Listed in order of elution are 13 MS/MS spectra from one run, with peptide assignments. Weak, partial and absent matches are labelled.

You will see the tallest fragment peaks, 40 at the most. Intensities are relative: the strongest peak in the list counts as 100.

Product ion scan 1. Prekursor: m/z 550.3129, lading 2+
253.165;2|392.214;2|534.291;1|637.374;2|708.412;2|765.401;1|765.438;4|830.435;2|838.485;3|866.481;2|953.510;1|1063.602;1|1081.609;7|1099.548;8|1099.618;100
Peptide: IRPQAAAGTSK 90%
Matched peaks: 392.21 is y4, 534.29 is y6, 830.44 is y9, 637.37 is b6, 708.41 is b7, 765.44 is b8, 866.48 is b9, 953.51 is b10, 253.17 is b2-NH3, 838.49 is a9, 1099.62 is p

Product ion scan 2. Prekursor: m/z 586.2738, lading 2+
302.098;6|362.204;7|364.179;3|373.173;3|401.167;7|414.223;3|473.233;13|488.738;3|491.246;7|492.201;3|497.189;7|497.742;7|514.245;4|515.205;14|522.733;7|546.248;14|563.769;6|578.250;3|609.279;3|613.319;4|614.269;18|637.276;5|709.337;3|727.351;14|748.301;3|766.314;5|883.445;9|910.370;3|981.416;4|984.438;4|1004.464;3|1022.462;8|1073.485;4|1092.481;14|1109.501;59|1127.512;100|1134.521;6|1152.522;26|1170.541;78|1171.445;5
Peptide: DETVIVEGSAK plus an aluminium ion in place of three protons (+23.958 Da), site not determined 40%
Matched peaks: 362.20 is y4, 515.21 is y5, 614.27 is y6, 727.35 is y7, 364.18 is y7²⁺, 497.19 is y5-H2O, 709.34 is y7-H2O

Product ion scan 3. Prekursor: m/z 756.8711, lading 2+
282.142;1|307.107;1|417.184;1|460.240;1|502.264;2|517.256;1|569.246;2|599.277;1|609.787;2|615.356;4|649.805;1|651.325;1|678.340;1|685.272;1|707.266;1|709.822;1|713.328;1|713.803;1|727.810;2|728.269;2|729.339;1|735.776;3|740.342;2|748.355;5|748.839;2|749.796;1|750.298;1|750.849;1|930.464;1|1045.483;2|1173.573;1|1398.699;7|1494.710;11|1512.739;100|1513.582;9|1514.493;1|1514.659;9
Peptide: NPQKDEADIAQQR 90%
Matched peaks: 502.26 is y4, 615.36 is y5, 930.46 is y8, 1045.48 is y9, 1173.57 is y10, 651.33 is y11²⁺, 1398.70 is y12, 748.36 is p-NH3²⁺, 1512.74 is p

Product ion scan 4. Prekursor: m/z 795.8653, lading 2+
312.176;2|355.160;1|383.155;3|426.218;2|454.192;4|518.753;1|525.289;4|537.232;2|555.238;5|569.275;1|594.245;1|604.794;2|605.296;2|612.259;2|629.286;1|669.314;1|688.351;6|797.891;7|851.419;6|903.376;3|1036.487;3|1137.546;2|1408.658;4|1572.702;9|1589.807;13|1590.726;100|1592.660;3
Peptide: not identified

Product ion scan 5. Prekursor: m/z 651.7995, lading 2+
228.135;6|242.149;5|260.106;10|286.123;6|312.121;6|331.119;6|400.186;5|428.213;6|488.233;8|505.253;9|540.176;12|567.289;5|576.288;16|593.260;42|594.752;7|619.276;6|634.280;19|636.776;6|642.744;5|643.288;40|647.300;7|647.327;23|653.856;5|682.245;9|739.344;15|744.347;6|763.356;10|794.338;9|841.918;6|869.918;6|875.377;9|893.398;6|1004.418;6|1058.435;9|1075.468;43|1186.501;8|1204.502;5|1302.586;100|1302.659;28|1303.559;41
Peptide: VQAEMD(-18.01)AAMQAR 85%
Matched peaks: 505.25 is y4, 576.29 is y5, 647.33 is y6, 744.35 is y7, 875.38 is y8, 1004.42 is y9, 1075.47 is y10, 228.14 is b2, 428.21 is b4, 488.23 is y4-NH3, 1058.44 is y10-NH3, 1186.50 is y11-NH3, 593.26 is y11-H2O²⁺, 643.29 is p-NH3²⁺, 1302.59 is p, 260.11 is int MQ

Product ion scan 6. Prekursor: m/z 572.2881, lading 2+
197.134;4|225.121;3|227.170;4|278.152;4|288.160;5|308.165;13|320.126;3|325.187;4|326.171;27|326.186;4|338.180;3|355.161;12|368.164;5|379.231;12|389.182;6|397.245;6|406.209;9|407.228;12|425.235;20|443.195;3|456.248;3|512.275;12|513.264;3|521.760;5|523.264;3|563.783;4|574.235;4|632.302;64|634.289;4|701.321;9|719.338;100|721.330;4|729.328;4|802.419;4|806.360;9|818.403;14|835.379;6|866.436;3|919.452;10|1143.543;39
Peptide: (-18.01)-EITVSPEQMK 75%
Matched peaks: 278.15 is y2, 406.21 is y3, 632.30 is y5, 719.34 is y6, 818.40 is y7, 919.45 is y8, 225.12 is b2, 326.17 is b3, 425.24 is b4, 512.28 is b5, 866.44 is b8, 389.18 is y3-NH3, 701.32 is y6-H2O, 308.17 is b3-H2O, 407.23 is b4-H2O, 397.25 is a4, 563.78 is p-NH3²⁺, 355.16 is int PEQ

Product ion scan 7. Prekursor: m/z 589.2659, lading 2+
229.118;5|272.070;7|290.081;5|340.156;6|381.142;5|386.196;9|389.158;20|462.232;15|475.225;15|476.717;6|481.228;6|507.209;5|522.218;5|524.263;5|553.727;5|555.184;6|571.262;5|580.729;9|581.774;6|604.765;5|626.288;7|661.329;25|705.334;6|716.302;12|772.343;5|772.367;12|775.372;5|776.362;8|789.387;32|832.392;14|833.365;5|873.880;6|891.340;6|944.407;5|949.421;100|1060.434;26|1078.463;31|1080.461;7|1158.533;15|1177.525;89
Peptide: VEC(+57.02)QAQWEK 99%
Matched peaks: 462.23 is y3, 661.33 is y5, 789.39 is y6, 949.42 is y7, 1078.46 is y8, 229.12 is b2, 716.30 is b6, 772.37 is y6-NH3, 386.20 is y6-H2O²⁺, 1177.53 is p, 272.07 is int EC(+57.02)-H2O, 290.08 is int EC(+57.02)

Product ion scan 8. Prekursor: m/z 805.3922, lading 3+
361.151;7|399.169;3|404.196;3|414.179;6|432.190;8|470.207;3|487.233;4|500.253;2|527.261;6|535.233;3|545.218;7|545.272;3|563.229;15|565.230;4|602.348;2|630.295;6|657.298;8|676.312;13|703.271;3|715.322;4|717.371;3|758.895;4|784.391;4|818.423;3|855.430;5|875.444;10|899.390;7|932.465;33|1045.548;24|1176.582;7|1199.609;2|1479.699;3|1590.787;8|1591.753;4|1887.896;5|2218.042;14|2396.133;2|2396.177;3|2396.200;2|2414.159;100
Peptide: PVC(+57.02)GLEQDPSLSLYAHTDGNLK 90%
Matched peaks: 784.39 is y7, 855.43 is y8, 1887.90 is y17, 2218.04 is y20, 414.18 is b4, 527.26 is b5, 899.39 is b8, 2414.16 is p

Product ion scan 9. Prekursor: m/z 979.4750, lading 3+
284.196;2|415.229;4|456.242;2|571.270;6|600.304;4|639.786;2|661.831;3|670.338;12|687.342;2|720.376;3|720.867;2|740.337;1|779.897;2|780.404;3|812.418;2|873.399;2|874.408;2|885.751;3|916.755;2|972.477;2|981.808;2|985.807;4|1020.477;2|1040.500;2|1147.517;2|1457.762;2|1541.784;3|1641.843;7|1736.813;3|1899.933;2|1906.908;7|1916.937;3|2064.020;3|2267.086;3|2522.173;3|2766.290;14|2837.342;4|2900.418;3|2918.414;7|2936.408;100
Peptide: VALN(-17.03)GDVTSTAGIGTVTTEQFDASNAQTGK 30%
Matched peaks: 2766.29 is y28, 2837.34 is y29, 284.20 is b3, 1641.84 is b18, 415.23 is y4-H2O, 600.30 is y6-H2O, 687.34 is y7-H2O, 873.40 is y9-H2O, 1020.48 is y10-H2O, 639.79 is y12-NH3²⁺, 740.34 is y14-H2O²⁺, 1736.81 is y17-H2O, 1906.91 is y19-H2O, 1040.50 is y21-NH3²⁺, 2267.09 is y23-H2O, 2936.41 is p, 874.41 is y9-H2O isotope

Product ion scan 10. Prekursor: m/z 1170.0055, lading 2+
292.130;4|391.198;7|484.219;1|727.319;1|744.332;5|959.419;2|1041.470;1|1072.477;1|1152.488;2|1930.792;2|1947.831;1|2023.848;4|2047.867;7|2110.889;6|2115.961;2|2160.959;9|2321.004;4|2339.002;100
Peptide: EVSWNQSQVEDC(+57.02)SHYVVLC(+57.02) 90%
Matched peaks: 292.13 is y2, 391.20 is y3, 1152.49 is y9, 2023.85 is y16, 2110.89 is y17, 744.33 is b6, 959.42 is b8, 2047.87 is b17, 2160.96 is b18, 484.22 is b4-H2O, 1041.47 is b9-NH3, 1930.79 is b16-H2O, 1072.48 is b18-NH3²⁺, 2339.00 is p

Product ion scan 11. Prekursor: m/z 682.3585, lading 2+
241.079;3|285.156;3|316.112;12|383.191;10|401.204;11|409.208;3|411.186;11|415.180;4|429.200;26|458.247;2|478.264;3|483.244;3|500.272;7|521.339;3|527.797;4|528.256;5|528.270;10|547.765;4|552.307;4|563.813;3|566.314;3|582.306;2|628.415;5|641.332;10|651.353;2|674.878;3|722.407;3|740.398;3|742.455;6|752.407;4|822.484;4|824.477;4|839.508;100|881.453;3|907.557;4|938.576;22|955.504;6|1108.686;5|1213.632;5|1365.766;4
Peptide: TMPKPVVAMVAGY 75%
Matched peaks: 409.21 is y4, 566.31 is y11²⁺, 458.25 is b4, 824.48 is b8, 955.50 is b9, 478.26 is b9²⁺, 527.80 is b10²⁺

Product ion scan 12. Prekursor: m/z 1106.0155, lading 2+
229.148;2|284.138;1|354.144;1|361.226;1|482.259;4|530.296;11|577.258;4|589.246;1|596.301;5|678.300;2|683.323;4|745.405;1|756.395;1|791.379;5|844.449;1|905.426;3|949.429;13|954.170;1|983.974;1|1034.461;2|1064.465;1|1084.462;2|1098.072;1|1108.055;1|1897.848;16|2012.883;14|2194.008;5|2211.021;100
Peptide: VVDPAGGSW(+31.99)YLENLTDEASR 85%
Matched peaks: 577.26 is y5, 678.30 is y6, 791.38 is y7, 905.43 is y8, 1034.46 is y9, 1897.85 is y17, 949.43 is y17²⁺, 2012.88 is y18, 482.26 is b5, 596.30 is b7, 683.32 is b8, 1064.47 is b10, 2211.02 is p

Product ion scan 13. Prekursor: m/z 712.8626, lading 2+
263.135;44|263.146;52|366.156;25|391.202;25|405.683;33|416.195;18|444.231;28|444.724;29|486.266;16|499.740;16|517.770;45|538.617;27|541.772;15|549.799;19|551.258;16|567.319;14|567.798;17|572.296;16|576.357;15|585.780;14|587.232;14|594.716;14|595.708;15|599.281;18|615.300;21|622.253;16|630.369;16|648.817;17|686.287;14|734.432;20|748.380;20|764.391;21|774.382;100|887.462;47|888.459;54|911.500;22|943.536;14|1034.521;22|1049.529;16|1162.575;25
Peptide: IRDM(+15.99)EILFQPF 40%
Matched peaks: 263.14 is y2, 391.20 is y3, 774.38 is b6, 887.46 is b7, 444.23 is b7²⁺, 1034.52 is b8, 517.77 is b8²⁺, 1162.58 is b9, 486.27 is int LFQP

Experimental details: organism=Akkermansia muciniphila ATCC BAA-835. Sample conditions: strain: ATCC BAA-835; treatment: monoculture; medium: BHI base medium; material: cell pellet; time: 24 h. Cleaved with trypsin. The data come from timsTOF Pro.